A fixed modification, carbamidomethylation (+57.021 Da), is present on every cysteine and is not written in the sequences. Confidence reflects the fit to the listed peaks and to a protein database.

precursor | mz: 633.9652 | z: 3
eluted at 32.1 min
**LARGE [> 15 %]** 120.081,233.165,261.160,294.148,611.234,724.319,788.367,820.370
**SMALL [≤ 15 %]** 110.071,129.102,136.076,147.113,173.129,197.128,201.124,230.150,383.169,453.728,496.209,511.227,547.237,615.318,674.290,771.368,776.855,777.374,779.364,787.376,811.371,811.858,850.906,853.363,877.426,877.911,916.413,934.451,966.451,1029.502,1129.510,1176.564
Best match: FLSTGHQYLEIN[Deamidated]SDM[Oxidation]K
ID confidence: 99%
Not ruled out: nothing close
Modifications: deamidation on N12 and oxidation on M15
Elemental formula: C83H126N20O29S
Mass error: +0.9 ppm
Intensity explained: 80%
Cleavages seen: 10 of 15
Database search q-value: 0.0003
Order not shown by the fragments: F1-L2, T4-Q7, S13-D14
Assigned peaks: 110.071 is immonium H; 120.081 is immonium F; 129.102 is y1-H2O; 136.076 is immonium Y; 147.113 is y1; 173.129 is internal LS-CO; 201.124 is internal LS; 230.150 is y2-CH4SO; 233.165 is a2; 261.160 is b2; 294.148 is y2; 383.169 is internal STGH; 496.209 is y4; 547.237 is y5-CH4SO; 611.234 is y5; 724.319 is y6; 776.855 is y13(2+); 788.367 is y14-CH4SO(2+); 811.371 is y14-H2O(2+); 811.858 is y14-NH3(2+); 820.370 is y14(2+); 853.363 is y7; 934.451 is b8; 966.451 is y8; 1129.510 is y9; 1176.564 is b10

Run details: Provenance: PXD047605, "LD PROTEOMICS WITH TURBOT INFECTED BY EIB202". Sampled organism(s): Scophthalmus maximus. The sample: material: liver lipid droplets; time: 48 hours post-injection; treatment: PBS injection (control). Cleavage enzyme: trypsin. Setup: Q Exactive HF, HCD.